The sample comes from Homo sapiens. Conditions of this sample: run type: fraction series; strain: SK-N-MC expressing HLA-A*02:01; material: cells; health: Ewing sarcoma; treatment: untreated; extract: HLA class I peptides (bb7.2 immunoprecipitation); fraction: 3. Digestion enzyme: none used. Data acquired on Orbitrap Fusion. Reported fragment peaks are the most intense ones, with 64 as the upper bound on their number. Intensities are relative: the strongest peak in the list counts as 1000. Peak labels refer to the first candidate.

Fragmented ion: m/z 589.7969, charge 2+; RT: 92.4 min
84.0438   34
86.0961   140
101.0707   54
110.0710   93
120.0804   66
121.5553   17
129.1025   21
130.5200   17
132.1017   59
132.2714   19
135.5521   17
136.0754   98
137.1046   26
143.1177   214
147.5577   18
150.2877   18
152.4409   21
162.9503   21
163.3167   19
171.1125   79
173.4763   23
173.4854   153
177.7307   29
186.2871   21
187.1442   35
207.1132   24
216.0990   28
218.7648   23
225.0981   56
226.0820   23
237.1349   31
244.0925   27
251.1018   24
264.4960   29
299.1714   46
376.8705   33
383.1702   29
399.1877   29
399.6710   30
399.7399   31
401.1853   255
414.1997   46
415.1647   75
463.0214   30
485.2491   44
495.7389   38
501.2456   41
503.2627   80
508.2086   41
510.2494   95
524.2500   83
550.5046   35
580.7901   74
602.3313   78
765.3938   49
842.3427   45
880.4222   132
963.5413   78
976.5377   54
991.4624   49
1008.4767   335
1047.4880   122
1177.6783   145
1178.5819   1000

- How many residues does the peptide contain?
  Residues: 10.

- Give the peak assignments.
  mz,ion
84.0438,Q-NH3 immonium
86.0961,L/I immonium
101.0707,Q immonium
110.0710,H immonium
120.0804,F immonium
132.1017,y1
136.0754,Y immonium
143.1177,a2
171.1125,b2
216.0990,QD-CO internal
225.0981,HS internal
237.1349,VH internal
244.0925,QD internal
299.1714,b3
414.1997,b4
485.2491,y4-H2O
495.7389,y8-H2O^2
503.2627,y4
524.2500,b9^2
580.7901,precursor-H2O^2
602.3313,y5
765.3938,y6
880.4222,y7
991.4624,y8-NH3
1008.4767,y8
1047.4880,b9
1178.5819,precursor

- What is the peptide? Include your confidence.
  GLQDYVHSFL [99%]